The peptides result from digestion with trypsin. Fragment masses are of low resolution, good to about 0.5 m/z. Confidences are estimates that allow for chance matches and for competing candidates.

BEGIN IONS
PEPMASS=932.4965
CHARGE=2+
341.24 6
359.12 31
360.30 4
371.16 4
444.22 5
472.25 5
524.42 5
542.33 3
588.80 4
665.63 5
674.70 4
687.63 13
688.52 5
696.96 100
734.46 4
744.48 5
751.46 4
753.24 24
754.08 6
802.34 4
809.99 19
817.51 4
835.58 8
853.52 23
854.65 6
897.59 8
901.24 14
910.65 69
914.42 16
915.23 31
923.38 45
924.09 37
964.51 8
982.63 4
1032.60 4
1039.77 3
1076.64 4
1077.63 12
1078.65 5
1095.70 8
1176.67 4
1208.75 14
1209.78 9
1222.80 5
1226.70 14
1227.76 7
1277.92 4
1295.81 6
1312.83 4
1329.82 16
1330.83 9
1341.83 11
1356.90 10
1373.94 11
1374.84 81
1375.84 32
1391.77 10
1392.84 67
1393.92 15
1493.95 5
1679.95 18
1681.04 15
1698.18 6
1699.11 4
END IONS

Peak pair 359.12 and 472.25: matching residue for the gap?
Observed 113.13, residue mass 113.08, matched to leucine or isoleucine (L/I).

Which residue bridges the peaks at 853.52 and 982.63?
Taking the difference yields 129.11, in agreement with glutamate (E), residue mass 129.04.

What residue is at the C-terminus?
Arginine, written R.

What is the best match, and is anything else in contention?
MNLIPTVIETTNR(+10)GER(+10), 99%

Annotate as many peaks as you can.
371.16 = y3+; 853.52 = y7+; 982.63 = y8+; 1095.70 = y9+; 1295.81 = y11+; 1392.84 = y12+; 696.96 = y12++; 809.99 = y14++; 359.12 = b3+; 472.25 = b4+; 1493.95 = b13+; 1679.95 = b15+; 734.46 = y6-H2O+; 835.58 = y7-H2O+; 964.51 = y8-H2O+; 1077.63 = y9-H2O+; 1176.67 = y10-H2O+; 1277.92 = y11-H2O+; 744.48 = y13-H2O++; 341.24 = b3-H2O+; 751.46 = b7-H2O+; 444.22 = a4+; 923.38 = parent-H2O++; 360.30 = b3+ isotope; 1393.92 = y12+ isotope; 1681.04 = b15+ isotope

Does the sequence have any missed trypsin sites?
None.